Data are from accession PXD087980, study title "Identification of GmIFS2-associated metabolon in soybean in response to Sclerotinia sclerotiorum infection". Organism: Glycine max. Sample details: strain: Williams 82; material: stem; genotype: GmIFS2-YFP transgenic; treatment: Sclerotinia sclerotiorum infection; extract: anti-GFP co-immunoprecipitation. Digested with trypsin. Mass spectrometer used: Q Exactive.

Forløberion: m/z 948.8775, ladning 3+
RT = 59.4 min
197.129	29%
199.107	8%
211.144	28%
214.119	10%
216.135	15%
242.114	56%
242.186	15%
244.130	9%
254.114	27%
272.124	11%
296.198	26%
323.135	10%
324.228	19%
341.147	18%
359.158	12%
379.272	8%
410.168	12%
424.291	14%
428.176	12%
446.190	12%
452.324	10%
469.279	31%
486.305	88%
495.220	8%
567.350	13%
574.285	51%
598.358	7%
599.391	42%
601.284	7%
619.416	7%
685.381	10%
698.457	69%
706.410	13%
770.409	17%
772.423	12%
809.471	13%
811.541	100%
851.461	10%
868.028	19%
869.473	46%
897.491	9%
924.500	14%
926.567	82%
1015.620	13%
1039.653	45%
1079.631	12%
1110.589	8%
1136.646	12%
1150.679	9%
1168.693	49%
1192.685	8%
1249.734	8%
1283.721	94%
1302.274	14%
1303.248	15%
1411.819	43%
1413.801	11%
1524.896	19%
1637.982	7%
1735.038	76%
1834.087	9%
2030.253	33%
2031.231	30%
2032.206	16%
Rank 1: [Acetyl]-AQPSSSSKPVVPLLKDELDIVIPTIR (prob. 99%)
Elemental formula: C128H218N32O40
Monoisotopic mass: 2843.6008 Da
Precursor error: +3.5 ppm
Bond coverage: 15 of 25
Order not shown by the fragments: A1-Q2, P3-K8, P9-V10, P23-R26
Labelled peaks:
197.129	29% <internal-PV>
199.107	8% <internal-PT>
211.144	28% <internal-PL>
214.119	10% <a2+>
216.135	15% <internal-SK>
242.114	56% <b2+>
242.186	15% <internal-LK>
244.130	9% <internal-KD>
254.114	27% <internal-PSS-H2O>
272.124	11% <internal-PSS>
296.198	26% <internal-PVV>
323.135	10% <?>
324.228	19% <internal-PLL>
341.147	18% <?>
359.158	12% <internal-PSSS>
379.272	8% <?>
410.168	12% <?>
424.291	14% <internal-KPVV>
428.176	12% <?>
446.190	12% <internal-PSSSS>
452.324	10% <internal-PLLK>
469.279	31% <y4-NH3+>
486.305	88% <y4+>
495.220	8% <b5-H2O+>
567.350	13% <internal-PLLKD>
574.285	51% <internal-PSSSSK>
598.358	7% <?>
599.391	42% <y5+>
601.284	7% <?>
619.416	7% <internal-PVVPLL>
685.381	10% <?>
698.457	69% <y6+>
706.410	13% <y12++>
770.409	17% <?>
772.423	12% <?>
809.471	13% <?>
811.541	100% <y7+>
851.461	10% <?>
868.028	19% <y15++>
869.473	46% <?>
897.491	9% <?>
924.500	14% <?>
926.567	82% <y8+>
1015.620	13% <y18++>
1039.653	45% <y9+>
1079.631	12% <?>
1110.589	8% <b11+>
1136.646	12% <?>
1150.679	9% <y10-H2O+>
1168.693	49% <y10+>
1192.685	8% <?>
1249.734	8% <?>
1283.721	94% <y11+>
1302.274	14% <?>
1303.248	15% <?>
1411.819	43% <y12+>
1413.801	11% <?>
1524.896	19% <y13+>
1637.982	7% <y14+>
1735.038	76% <y15+>
1834.087	9% <y16+>
2030.253	33% <y18+>
2031.231	30% <?>
2032.206	16% <?>